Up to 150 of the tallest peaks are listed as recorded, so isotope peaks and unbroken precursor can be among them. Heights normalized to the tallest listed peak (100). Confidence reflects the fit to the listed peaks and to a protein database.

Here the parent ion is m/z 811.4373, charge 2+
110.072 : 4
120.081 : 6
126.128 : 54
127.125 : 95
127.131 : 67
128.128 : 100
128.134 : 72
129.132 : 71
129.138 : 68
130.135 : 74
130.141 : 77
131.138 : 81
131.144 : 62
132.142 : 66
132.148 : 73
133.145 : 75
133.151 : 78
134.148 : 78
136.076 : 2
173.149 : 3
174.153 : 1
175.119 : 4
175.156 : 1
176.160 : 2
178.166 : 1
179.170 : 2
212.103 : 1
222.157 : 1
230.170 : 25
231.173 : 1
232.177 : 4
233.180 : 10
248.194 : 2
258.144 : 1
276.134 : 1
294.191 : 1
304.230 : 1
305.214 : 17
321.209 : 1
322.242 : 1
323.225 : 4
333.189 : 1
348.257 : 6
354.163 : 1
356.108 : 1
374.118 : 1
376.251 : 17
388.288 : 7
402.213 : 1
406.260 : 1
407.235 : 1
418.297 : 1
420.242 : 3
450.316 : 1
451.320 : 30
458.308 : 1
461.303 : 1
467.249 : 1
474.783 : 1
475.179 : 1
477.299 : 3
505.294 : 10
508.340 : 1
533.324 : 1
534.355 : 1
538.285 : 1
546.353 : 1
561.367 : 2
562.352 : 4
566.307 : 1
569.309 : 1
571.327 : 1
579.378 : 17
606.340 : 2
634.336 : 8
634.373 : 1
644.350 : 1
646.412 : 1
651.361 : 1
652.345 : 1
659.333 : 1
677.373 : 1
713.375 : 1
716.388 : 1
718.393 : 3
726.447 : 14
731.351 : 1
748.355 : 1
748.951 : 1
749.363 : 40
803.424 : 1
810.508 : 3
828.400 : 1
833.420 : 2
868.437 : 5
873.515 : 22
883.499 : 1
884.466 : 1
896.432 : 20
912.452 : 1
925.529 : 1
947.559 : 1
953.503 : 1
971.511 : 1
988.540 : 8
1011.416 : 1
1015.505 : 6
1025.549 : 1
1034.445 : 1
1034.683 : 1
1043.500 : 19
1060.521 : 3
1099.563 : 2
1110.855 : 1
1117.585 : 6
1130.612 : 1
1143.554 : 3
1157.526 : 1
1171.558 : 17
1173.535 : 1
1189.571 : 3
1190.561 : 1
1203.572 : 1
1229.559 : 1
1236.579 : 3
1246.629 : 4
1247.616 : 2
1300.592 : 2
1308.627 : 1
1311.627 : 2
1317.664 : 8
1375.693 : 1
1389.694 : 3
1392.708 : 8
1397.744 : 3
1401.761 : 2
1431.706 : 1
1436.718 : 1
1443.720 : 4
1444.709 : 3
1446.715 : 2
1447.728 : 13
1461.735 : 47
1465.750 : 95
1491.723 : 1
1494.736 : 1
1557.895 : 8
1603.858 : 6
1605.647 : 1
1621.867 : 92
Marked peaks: y1 +K[TMTpro] 451.32; y2 +Q 579.38; y3 +F 726.45; y4 +F 873.52; y5 +D 988.54; y6 +E 1117.59; y7 +E 1246.63; b1 +[TMTpro]-A 376.25; b2 +E 505.29; b3 +E 634.34; b4 +D 749.36; b5 +F 896.43; b6 +F 1043.50; b7 +Q 1171.56; y2-H2O 561.37; y2-NH3 562.35; y5-NH3 971.51; b4-H2O 731.35; a1 348.26; a2 477.30; a3 606.34; a5 868.44; a6 1015.51; parent 1621.87; internal EED-H2O 356.11; internal EED 374.12; imm F 120.08; tag ion 305.21; reporter ion 126.13; reporter ion 127.13; reporter ion 127.13; reporter ion 128.13; reporter ion 128.13; reporter ion 129.13; reporter ion 129.14; reporter ion 130.14; reporter ion 130.14; reporter ion 131.14; reporter ion 131.14; reporter ion 132.14; reporter ion 132.15; reporter ion 133.15; reporter ion 133.15; reporter ion 134.15
Best candidate: [TMTpro]-AEEDFFQK[TMTpro], 0.99
Chemical formula: C62[13C]14H114N12[15N]4O22
Theoretical neutral mass: 1620.8645 Da
Error: -2.7 ppm
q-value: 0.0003
Source protein: Laforin (EPM2A, A0A9F2NW91)
Species: Python bivittatus
Residues whose order the peaks leave open: none

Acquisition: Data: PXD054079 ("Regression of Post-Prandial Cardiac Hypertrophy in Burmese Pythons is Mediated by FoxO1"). In terms of species, the sample is from Python bivittatus. Sample conditions: material: heart ventricle tissue; mixed: pooled feeding timepoints (TMT multiplex). The peptides come from proteins digested with trypsin. Tandem mass spectra were obtained on Q Exactive HF-X. Processing: isotope clusters collapsed and converted to charge 1; other peaks left as measured.